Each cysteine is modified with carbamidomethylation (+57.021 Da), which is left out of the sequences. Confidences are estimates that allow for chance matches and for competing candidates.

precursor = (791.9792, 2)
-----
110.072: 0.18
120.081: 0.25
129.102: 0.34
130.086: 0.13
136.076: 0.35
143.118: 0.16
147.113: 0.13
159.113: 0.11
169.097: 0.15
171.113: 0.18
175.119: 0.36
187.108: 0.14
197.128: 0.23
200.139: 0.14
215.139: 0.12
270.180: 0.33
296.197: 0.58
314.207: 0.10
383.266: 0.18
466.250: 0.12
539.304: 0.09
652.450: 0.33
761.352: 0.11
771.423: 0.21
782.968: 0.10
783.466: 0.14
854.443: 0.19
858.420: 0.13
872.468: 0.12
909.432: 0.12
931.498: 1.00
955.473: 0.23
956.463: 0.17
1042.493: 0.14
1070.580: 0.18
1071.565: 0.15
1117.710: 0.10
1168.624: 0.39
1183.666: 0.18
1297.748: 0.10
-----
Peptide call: GLVLLRPPASLQYR (prob. 0.90)
Monoisotopic mass: 1581.9355 Da
Backbone bonds with an ion: 6 of 13
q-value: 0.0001
Protein: Ribonucleases P/MRP protein subunit POP1 (POP1, Q99575)
Residues: 1003-1016
Organism: Homo sapiens
Neutral mass: 1581.944 Da
Stretches of unproven order: G1-L2, L5-R6, P7-L11, Q12-Y13
Peak annotations:
- y1, 175.119
- y8, 931.498
- b2, 171.113
- b3, 270.180
- b4, 383.266
- b6, 652.450
- b11, 1117.710
- y9-NH3, 1070.580
- y10-NH3, 1183.666
- a2, 143.118
- p-H2O++, 782.968
- p-NH3++, 783.466
- int. PA, 169.097
- Imm-Y, 136.076

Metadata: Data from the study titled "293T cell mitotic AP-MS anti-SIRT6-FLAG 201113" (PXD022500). Source species: Homo sapiens. Proteins were proteolysed with trypsin. Spectra from Q Exactive HF, fragmentation method HCD.